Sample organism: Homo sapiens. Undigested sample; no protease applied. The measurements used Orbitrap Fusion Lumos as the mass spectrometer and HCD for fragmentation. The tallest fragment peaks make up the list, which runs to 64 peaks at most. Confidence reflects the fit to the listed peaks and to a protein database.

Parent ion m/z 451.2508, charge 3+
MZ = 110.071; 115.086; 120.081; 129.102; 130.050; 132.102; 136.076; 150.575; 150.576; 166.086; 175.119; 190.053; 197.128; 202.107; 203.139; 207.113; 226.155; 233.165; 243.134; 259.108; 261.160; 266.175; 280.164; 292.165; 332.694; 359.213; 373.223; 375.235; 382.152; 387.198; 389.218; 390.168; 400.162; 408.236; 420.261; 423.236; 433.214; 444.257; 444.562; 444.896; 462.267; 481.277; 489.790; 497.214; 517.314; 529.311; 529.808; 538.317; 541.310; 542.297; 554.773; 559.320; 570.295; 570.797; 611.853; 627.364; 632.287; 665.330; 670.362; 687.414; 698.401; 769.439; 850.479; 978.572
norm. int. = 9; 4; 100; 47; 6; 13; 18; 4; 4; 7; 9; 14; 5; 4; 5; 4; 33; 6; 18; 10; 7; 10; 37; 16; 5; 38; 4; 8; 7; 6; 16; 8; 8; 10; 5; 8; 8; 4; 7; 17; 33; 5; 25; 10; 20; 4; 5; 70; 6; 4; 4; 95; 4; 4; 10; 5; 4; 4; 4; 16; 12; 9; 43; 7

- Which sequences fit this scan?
  [Acetyl]-SFPKYKPSSLR (very high)

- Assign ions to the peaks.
  immonium F = 120.081, b1 = 130.050, immonium Y = 136.076, y1 = 175.119, int PK = 226.155, b2-H2O = 259.108, y5^2 = 280.164, int KY = 292.165, y9^3 = 359.213, int FPK = 373.223, y3 = 375.235, int PKY = 389.218, y10^3 = 408.236, int KYK = 420.261, y4-H2O = 444.257, y4 = 462.267, y8-NH3^2 = 481.277, y8^2 = 489.790, int PKYK = 517.314, y9-H2O^2 = 529.311, y9-NH3^2 = 529.808, y9^2 = 538.317, y5-H2O = 541.310, y5-NH3 = 542.297, y5 = 559.320, y10^2 = 611.853, b5 = 665.330, y6 = 687.414, y7 = 850.479, y8 = 978.572